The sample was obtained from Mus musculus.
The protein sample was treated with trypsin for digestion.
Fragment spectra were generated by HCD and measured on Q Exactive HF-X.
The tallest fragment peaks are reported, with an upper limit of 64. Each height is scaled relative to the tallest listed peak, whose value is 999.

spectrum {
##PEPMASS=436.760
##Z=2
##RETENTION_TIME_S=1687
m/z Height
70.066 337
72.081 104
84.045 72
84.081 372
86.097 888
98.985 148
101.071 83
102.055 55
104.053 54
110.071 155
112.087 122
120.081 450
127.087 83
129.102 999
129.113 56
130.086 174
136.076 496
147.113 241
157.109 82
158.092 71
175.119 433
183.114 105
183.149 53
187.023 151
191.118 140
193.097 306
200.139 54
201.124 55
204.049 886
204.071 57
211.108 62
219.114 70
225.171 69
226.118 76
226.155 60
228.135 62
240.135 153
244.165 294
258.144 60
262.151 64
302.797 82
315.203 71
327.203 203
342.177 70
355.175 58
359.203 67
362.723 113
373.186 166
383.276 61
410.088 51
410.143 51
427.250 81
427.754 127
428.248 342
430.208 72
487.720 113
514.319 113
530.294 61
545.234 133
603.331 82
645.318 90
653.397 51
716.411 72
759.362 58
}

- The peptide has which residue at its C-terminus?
  Residue: arginine (R).

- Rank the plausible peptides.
  RLLMPSR (very strong, 99%)

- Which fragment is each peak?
  * 70.07 = immonium P
* 86.10 = immonium L/I
* 104.05 = immonium M
* 112.09 = immonium R-NH3
* 129.11 = a1+
* 157.11 = y1-H2O+
* 158.09 = y1-NH3+
* 175.12 = y1+
* 262.15 = y2+
* 342.18 = y3-NH3+
* 359.20 = y3+
* 383.28 = b3+
* 427.75 = parent-H2O++
* 428.25 = parent-NH3++
* 514.32 = b4+
* 603.33 = y5+
* 716.41 = y6+

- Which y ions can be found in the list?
  y1, y2, y3, y5 and y6.

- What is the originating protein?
  Metastasis-associated protein MTA1 (Mta1, Q8K4B0), residues 598 to 604.

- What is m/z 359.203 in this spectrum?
  m/z 359.203 is labelled y3+, which refers to the last 3 residues (PSR), charge 1+.